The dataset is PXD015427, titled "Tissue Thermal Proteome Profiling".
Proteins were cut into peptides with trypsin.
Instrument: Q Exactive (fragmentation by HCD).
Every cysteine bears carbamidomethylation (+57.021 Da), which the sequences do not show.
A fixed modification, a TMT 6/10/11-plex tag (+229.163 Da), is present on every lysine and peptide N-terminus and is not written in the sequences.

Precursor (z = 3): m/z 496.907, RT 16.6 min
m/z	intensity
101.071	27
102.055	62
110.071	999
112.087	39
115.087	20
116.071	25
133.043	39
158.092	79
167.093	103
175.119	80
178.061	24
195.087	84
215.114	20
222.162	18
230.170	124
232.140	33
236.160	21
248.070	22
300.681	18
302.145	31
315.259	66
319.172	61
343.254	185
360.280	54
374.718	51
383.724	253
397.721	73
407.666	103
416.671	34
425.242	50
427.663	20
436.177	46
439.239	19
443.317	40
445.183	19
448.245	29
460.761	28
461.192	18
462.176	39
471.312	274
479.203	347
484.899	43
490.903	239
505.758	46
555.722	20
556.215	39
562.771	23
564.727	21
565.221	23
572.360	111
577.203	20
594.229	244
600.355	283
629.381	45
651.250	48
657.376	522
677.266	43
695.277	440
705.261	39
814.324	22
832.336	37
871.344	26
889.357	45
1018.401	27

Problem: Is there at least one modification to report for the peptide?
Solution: Modifications to report: none.

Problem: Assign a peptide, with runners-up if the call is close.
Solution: LQEGHTDCSGR (99%)

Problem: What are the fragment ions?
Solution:
175.12: y1
232.14: y2
319.17: y3
479.20: y4
594.23: y5
695.28: y6
832.34: y7
416.67: y7++
889.36: y8
445.18: y8++
1018.40: y9
343.25: b1
471.31: b2
600.36: b3
657.38: b4
397.72: b5++
448.25: b6++
505.76: b7++
158.09: y1-NH3
215.11: y2-NH3
302.15: y3-NH3
461.19: y4-H2O
462.18: y4-NH3
577.20: y5-NH3
677.27: y6-H2O
814.32: y7-H2O
407.67: y7-H2O++
871.34: y8-H2O
436.18: y8-H2O++
564.73: y10-H2O++
565.22: y10-NH3++
439.24: b6-H2O++
315.26: a1
443.32: a2
572.36: a3
629.38: a4
490.90: p-H2O+++
167.09: internal-GH-CO
195.09: internal-GH
248.07: internal-CS
101.07: Q immonium
102.06: E immonium
110.07: H immonium
112.09: R-NH3 immonium
133.04: C(cam) immonium
230.17: tag ion

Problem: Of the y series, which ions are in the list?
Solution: y1, y2, y3, y4, y5, y6, y7, y8 and y9.

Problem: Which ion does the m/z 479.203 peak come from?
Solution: m/z 479.203 represents y4, namely the last 4 residues (CSGR), charge 1+.